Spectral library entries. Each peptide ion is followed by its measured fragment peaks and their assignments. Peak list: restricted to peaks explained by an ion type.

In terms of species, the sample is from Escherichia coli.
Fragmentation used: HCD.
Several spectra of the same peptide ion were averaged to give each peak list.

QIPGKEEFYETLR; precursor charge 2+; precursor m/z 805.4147
120.0810 114 F immonium
136.0759 113 Y immonium
175.1193 188 y(1)
186.1239 77 internal GK
214.1552 445 a(2)
224.1396 99 b(2)-H2O
242.1497 115 b(2)
283.1766 138 internal PGK
389.2505 67 y(3)
412.2204 91 internal PGKE
541.2658 64 internal PGKEE
607.8068 84 y(9)++
636.3190 75 y(10)++
675.8396 66 y(11)-H2O++
676.3393 75 y(11)-H2O++ isotope
681.3565 85 y(5)
684.8439 881 y(11)++
685.3454 999 y(11)++ isotope
688.3281 68 internal PGKEEF
741.3849 48 y(12)++
796.4072 120 p-H2O++
796.9051 280 p-NH3++
828.4259 130 y(6)
957.4702 153 y(7)
1086.5100 225 y(8)
1271.6248 65 y(10)
1272.6346 78 y(10) isotope
1368.6810 540 y(11)
1369.6843 549 y(11) isotope
Est. probability: 99%

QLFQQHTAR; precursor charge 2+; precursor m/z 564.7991
84.0446 184 Q-NH3 immonium
86.0966 374 L/I immonium
101.0710 160 a(1)
110.0714 526 H immonium
112.0870 41 R-NH3 immonium
120.0808 999 F immonium
158.0920 44 y(1)-NH3
175.1188 259 y(1)
214.1548 178 a(2)
221.1030 35 internal HT-H2O
224.1390 110 b(2)-H2O
239.1135 52 internal HT
242.1493 67 b(2)
246.1560 66 y(2)
276.1337 112 internal FQ
347.2033 93 y(3)
362.1802 41 y(6)-NH3++
371.2069 32 b(3)-H2O
484.2628 128 y(4)
555.7911 88 p-H2O++
595.2915 50 y(5)-NH3
612.3229 133 y(5)
723.3503 33 y(6)-NH3
740.3785 88 y(6)
887.4466 157 y(7)
Est. probability: 99%

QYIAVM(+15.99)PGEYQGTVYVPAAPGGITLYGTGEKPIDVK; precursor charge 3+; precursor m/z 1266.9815
129.1023 100 y(1)-H2O
136.0759 322 Y immonium
147.1130 127 y(1)
246.1814 470 y(2)
247.1092 152 internal VM(+15.99)
264.1343 281 a(2)
292.1294 469 b(2)
318.1481 173 internal AVM(+15.99)
325.1871 99 internal PGGI
361.2069 88 y(3)
387.2035 100 b(3)-H2O
388.1863 311 b(3)-NH3
405.2137 469 b(3)
447.1892 92 internal PGEY
458.2401 145 b(4)-H2O
459.2233 478 b(4)-NH3
476.2503 333 b(4)
557.3092 93 b(5)-H2O
558.2945 399 b(5)-NH3
571.3461 364 y(5)
575.2384 127 internal PGEYQ
658.3572 116 b(6)-CH4SO
694.3518 86 a(6)
699.4389 120 y(6)
704.3433 185 b(6)-H2O
705.3302 299 b(6)-NH3
722.3595 500 b(6)
872.9779 799 y(17)++
885.5048 103 y(8)
908.4969 183 y(18)++
992.5421 999 y(20)++
1005.4703 115 b(9)
1042.0719 119 y(21)++
1043.5747 294 y(10)
1206.6371 229 y(11)
1420.7657 151 y(13)
1539.2878 285 y(30)++
1539.7825 613 y(30)++ isotope
1744.9532 342 y(17)
1984.0718 248 y(20)
Est. probability: 99%

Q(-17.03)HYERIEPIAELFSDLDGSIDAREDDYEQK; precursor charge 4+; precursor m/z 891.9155
129.1034 657 y(1)-H2O
130.0871 182 y(1)-NH3
136.0768 274 Y immonium
147.1139 267 y(1)
157.1351 150 internal IA-CO
183.1509 392 internal PI-CO
185.1295 234 internal IA
201.0890 323 internal AE
201.1240 213 internal SI
211.1455 286 internal PI
227.1050 141 internal EP
249.0998 290 b(2)
257.1624 196 y(2)-H2O
258.1461 253 y(2)-NH3
275.1733 237 y(2)
282.1834 136 internal PIA
470.2228 465 b(7)++
518.7500 999 b(8)++
567.2788 268 y(4)
575.2943 366 b(9)++
610.8112 412 b(10)++
675.3332 663 b(11)++
763.3454 367 y(13)++
810.3985 143 b(6)
820.8642 206 y(14)++
877.4006 391 y(15)++
934.9201 213 y(16)++
939.4388 958 b(7)
978.4340 573 y(17)++
1051.9685 470 y(18)++
1121.5701 239 a(9)
1149.5796 335 b(9)
1153.5125 192 y(9)
1220.6158 261 b(10)
1321.6802 138 a(11)
1349.6583 555 b(11)
1462.7463 143 b(12)
Est. probability: 99%